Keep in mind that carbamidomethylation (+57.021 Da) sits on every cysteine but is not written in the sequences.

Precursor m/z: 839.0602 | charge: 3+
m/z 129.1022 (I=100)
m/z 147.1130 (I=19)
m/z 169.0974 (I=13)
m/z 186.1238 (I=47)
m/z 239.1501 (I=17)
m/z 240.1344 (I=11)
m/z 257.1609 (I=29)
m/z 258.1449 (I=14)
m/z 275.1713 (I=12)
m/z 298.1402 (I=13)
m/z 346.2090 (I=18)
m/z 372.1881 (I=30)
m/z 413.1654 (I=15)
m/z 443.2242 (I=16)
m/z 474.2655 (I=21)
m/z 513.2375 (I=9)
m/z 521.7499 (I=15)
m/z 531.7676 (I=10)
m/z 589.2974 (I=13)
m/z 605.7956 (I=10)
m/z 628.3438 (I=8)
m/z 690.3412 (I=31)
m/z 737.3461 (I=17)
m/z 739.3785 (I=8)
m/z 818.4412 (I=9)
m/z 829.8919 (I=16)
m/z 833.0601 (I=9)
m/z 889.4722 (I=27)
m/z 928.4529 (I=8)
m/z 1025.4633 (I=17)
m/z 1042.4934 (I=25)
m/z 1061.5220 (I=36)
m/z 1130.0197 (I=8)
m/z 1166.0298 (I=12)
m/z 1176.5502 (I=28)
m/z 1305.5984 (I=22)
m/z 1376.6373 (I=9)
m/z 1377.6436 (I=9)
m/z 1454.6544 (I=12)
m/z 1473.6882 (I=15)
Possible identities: {"GKADAGKEGNNPAEN[Deamidated]GDAKTDQAQK": 0.99}
Modifications: deamidation on N15
Chemical formula: C100H163N33O43
Calculated monoisotopic mass: 2514.1583 Da
Precursor mass error: +0.2 ppm
Organism: Homo sapiens
Neutral mass: 2514.159 Da
Matched peaks:
| m/z | ion |
|---|---|
| 147.1130 | y1 |
| 275.1713 | y2 |
| 346.2090 | y3 |
| 474.2655 | y4 |
| 589.2974 | y5 |
| 690.3412 | y6 |
| 818.4412 | y7 |
| 889.4722 | y8 |
| 1061.5220 | y10 |
| 1176.5502 | y11 |
| 1305.5984 | y12 |
| 1376.6373 | y13 |
| 1473.6882 | y14 |
| 737.3461 | y14(2+) |
| 1130.0197 | y22(2+) |
| 186.1238 | b2 |
| 257.1609 | b3 |
| 372.1881 | b4 |
| 443.2242 | b5 |
| 628.3438 | b7 |
| 928.4529 | b10 |
| 1042.4934 | b11 |
| 521.7499 | b11(2+) |
| 605.7956 | b13(2+) |
| 1454.6544 | b15 |
| 129.1022 | y1-H2O |
| 258.1449 | y2-NH3 |
| 169.0974 | b2-NH3 |
| 239.1501 | b3-H2O |
| 240.1344 | b3-NH3 |
| 739.3785 | b8-H2O |
| 1025.4633 | b11-NH3 |
| 513.2375 | b11-NH3(2+) |
| 833.0601 | parent-H2O(3+) |
| 298.1402 | int. PAE |
| 413.1654 | int. PAEN[Deamidated] |
| 1377.6436 | y13 iso1 |

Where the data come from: Sampled organism(s): Homo sapiens. Conditions of this sample: clinical group: histologically normal; time: fetal; material: ovary; extract: basic reversed-phase peptide fractionation; method: basic reversed-phase fractionation, LTQ Orbitrap Elite; fraction: 13. Peptides were generated by digestion with trypsin. Fragmentation was done with HCD.